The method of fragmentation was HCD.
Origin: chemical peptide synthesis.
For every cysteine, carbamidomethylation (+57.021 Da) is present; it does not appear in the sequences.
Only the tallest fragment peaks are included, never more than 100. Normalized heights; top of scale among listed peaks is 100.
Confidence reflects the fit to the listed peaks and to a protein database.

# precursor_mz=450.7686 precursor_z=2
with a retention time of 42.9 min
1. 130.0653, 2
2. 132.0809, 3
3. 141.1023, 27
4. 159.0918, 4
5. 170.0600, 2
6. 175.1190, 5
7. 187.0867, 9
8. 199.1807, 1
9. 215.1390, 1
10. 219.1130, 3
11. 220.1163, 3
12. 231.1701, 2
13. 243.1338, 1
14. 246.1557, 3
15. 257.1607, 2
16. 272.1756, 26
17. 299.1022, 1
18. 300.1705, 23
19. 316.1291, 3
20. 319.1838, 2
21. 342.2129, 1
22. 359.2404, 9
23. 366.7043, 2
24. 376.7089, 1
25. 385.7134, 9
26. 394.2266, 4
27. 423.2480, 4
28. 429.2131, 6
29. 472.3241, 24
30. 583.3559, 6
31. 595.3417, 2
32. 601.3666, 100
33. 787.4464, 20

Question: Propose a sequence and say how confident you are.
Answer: LWEIIAR
Confidence in the match: near certain

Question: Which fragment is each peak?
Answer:
y1	175.1190
y2	246.1557
y3	359.2404
y4	472.3241
y5	601.3666
y6	787.4464
y6(2+)	394.2266
b2	300.1705
b3	429.2131
y3-NH3	342.2129
y5-H2O	583.3559
y6-NH3(2+)	385.7134
a2	272.1756
int EI-CO	215.1390
int EI	243.1338
int WE	316.1291
immonium W	159.0918

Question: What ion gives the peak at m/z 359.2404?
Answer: That peak, m/z 359.2404, is y3: the last 3 residues (IAR), charge 1+.